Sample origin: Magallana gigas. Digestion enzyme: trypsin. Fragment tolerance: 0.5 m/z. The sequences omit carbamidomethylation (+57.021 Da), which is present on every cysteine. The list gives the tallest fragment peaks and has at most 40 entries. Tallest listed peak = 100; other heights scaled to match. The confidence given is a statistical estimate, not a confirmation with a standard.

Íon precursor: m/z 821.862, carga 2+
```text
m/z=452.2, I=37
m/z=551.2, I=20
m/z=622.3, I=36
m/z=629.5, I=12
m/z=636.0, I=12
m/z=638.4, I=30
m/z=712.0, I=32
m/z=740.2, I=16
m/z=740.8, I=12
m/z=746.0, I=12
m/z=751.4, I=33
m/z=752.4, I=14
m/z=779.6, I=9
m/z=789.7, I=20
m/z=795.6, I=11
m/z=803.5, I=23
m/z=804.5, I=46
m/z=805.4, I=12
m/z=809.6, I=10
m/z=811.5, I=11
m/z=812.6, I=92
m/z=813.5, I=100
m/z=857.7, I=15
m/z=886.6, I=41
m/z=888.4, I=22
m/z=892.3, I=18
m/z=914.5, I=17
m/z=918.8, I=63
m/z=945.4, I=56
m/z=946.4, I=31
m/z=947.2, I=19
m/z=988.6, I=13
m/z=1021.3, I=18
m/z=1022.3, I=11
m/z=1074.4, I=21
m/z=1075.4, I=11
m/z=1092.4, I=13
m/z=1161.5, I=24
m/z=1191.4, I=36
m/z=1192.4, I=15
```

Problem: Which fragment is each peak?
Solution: 452.2: y3 +YNR, 622.3: y5 +AV, 751.4: y6 +E, 888.4: y7 +H, 945.4: y8 +G, 1161.5: y10 +SE, 638.4: y11 2+ +N, 712.0: y12 2+ +F, 892.3: b8, 1021.3: b9 +E, 1092.4: b10 +A, 1191.4: b11 +V, 551.2: y4 or b5-H2O, 1074.4: y9 or b10-H2O, 812.6: p-H2O 2+, 752.4: y6 13C, 946.4: y8 13C, 1022.3: b9 13C, 1192.4: b11 13C

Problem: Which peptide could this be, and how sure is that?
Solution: YGFNSEGHEAVYNR
Probability: 99%

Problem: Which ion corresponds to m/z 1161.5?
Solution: Ion: y10. m/z: 1161.5. Corresponds to the last 10 residues (SEGHEAVYNR), charge 1+.